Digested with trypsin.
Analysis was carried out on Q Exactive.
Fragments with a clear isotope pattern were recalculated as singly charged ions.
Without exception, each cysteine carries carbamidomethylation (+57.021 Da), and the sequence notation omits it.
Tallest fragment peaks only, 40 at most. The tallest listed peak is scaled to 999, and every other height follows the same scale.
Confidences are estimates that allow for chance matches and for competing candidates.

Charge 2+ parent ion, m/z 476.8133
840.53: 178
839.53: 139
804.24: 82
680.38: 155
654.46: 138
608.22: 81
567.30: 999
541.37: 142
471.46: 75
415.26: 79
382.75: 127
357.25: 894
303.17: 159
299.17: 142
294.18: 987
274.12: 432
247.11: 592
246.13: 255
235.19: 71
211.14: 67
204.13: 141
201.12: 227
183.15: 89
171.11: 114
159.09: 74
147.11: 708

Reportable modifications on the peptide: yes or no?
Nope.

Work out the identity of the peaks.
ion	m/z
y1	147.11
y3	357.25
y5	541.37
y6	654.46
y8	839.53
b2	171.11
b3	299.17

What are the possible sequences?
LGQIALPLK
How sure: confident

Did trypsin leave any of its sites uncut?
No site was missed.

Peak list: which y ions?
y1, y3, y5, y6 and y8.